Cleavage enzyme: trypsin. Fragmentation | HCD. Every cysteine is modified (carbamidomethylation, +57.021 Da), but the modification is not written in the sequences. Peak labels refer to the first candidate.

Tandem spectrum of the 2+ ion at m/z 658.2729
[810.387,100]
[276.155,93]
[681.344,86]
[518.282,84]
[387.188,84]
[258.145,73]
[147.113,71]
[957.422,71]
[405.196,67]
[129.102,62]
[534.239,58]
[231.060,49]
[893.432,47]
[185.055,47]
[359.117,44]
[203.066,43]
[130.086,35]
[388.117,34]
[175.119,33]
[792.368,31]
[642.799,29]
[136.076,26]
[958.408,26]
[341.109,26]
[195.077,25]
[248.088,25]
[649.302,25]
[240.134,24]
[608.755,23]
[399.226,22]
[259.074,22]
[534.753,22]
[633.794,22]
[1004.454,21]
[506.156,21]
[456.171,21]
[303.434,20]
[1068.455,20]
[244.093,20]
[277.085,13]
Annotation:
m/z 810.387: y6
m/z 276.155: y2
m/z 681.344: y5
m/z 518.282: y4
m/z 387.188: y3-H2O
m/z 258.145: y2-H2O
m/z 147.113: y1
m/z 957.422: y7
m/z 405.196: y3
m/z 129.102: y1-H2O
m/z 534.239: y8-H2O++
m/z 231.060: b2
m/z 359.117: b3
m/z 203.066: a2
m/z 130.086: y1-NH3
m/z 792.368: y6-H2O
m/z 136.076: Imm-Y
m/z 341.109: b3-H2O
m/z 259.074: int. M(ox)E-H2O
m/z 506.156: b4
m/z 1068.455: y8-NH3
m/z 244.093: int. DQ
m/z 277.085: int. M(ox)E
Call: DDQM(ox)EYLEEK, 99%
PTMs: oxidation on M4
Monoisotopic mass: 1314.5286 Da
Mass error: +2.0 ppm
Share of listed intensity explained: 72%
Bond coverage: 8 of 9
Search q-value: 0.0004
Neutral mass: 1314.531 Da
Residues the ladder does not order: none